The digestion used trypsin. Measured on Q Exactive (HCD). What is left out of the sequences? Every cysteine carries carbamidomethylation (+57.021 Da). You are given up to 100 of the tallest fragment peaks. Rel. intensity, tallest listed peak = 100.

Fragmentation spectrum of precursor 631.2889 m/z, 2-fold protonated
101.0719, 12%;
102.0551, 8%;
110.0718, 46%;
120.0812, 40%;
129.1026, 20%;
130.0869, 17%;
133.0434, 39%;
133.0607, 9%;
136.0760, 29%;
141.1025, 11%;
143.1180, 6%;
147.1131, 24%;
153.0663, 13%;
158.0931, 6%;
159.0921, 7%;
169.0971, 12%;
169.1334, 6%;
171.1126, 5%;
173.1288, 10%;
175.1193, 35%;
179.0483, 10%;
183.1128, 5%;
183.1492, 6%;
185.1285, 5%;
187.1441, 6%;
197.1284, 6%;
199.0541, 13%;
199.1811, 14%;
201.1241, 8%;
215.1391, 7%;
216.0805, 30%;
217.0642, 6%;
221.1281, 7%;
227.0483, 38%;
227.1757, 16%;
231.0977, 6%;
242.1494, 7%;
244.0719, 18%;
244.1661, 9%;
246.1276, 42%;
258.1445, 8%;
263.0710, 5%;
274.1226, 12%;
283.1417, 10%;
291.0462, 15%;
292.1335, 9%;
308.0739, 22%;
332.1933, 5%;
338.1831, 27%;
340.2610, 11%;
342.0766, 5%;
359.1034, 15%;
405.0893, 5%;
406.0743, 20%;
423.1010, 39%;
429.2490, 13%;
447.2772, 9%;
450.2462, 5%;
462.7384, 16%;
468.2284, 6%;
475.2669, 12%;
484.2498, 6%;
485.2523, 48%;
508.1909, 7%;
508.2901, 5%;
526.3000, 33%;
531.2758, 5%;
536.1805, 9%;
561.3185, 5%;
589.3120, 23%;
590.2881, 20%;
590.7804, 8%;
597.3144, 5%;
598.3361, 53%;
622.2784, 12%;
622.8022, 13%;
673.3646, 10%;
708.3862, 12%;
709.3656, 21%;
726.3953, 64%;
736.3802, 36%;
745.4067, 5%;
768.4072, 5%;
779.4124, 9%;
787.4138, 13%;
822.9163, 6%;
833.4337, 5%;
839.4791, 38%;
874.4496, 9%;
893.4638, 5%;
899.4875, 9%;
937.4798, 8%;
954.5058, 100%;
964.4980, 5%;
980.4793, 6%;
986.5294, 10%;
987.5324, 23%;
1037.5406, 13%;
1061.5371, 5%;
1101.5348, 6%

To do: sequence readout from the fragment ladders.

A precursor at m/z 631.2889 with charge 2+ means a neutral mass of 1260.563 Da.

Starting from water plus a proton (19.018), the y series reads from the C-terminus:
y1 175.1193: +156.1015 = R
y2 338.1831: +163.0638 = Y
y3 485.2523: +147.0692 = F
y4 598.3361: +113.0838 = L/I
y5 726.3953: +128.0592 = Q
y6 839.4791: +113.0838 = L/I
y7 954.5058: +115.0267 = D
y8 1101.5348: +147.0290 = M(+15.99)
From: last y ion; to: whole peptide (MH+); difference: 160.04 = C(+57.02)

From the N-terminus, the b series, with one proton (1.007) as its origin:
b2 308.0739: +307.0666 = perhaps C(+57.02) + M(+15.99) (order unknown)
b3 423.1010: +115.0271 = D
b4 536.1805: +113.0795 = L/I

It matches CM(ox)DLQLFYR, which is 1260.563 Da by calculation. The masses do not tell L from I, so that choice is not read from the ladders.

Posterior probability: 0.99
Ions assigned: 101.0719 (imm(Q)), 120.0812 (imm(F)), 133.0434 (a1), 136.0760 (imm(Y)), 158.0931 (y1-NH3), 175.1193 (y1), 308.0739 (b2), 338.1831 (y2), 359.1034 (b3-CH4SO), 405.0893 (b3-H2O), 423.1010 (b3), 468.2284 (y3-NH3), 485.2523 (y3), 508.1909 (a4), 536.1805 (b4), 598.3361 (y4), 622.2784 (precursor-H2O(2+)), 709.3656 (y5-NH3), 726.3953 (y5), 839.4791 (y6), 937.4798 (y7-NH3), 954.5058 (y7), 1037.5406 (y8-CH4SO), 1101.5348 (y8)